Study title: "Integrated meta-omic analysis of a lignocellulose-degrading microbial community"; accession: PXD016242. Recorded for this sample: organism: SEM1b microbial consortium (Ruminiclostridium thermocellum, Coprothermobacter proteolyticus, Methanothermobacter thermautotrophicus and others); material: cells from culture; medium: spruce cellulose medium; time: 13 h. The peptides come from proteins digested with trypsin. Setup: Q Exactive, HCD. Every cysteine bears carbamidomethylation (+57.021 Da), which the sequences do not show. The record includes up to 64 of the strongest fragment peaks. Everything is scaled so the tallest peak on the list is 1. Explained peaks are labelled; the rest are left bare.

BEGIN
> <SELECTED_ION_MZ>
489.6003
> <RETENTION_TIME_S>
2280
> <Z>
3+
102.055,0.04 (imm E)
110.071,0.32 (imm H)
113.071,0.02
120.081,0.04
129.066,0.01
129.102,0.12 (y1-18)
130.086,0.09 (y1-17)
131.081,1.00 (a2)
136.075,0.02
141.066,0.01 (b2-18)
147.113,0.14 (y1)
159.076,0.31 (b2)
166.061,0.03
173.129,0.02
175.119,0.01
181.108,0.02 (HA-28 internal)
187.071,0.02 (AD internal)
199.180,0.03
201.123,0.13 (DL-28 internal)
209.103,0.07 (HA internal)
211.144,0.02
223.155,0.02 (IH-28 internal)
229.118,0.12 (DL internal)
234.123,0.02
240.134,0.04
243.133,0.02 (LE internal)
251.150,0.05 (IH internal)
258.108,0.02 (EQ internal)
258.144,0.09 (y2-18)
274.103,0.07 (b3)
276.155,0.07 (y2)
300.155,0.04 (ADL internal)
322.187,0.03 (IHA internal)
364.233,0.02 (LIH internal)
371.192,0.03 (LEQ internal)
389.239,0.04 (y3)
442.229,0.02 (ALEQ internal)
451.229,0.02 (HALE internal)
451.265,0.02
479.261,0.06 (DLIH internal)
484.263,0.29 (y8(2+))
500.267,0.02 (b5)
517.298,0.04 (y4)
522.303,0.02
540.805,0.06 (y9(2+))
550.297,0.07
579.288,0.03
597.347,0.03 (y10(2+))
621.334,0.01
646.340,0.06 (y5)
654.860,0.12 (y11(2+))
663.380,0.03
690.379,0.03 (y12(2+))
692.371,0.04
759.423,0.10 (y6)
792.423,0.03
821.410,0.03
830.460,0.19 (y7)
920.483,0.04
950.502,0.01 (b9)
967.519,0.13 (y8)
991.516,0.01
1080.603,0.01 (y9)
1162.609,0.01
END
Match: SADLIHALEQLEK - 99%
Molecular formula: C64H107N17O22
Monoisotopic mass: 1465.7777 Da
Precursor error: +1.0 ppm
Explained intensity: 87%
Bonds covered: 12 of 12
Protein: Transcription termination/antitermination protein NusA (nusA, A3DE47)
Protein positions: 2-14
Species: Acetivibrio thermocellus
Neutral mass: 1465.779 Da
Order taken from the database: none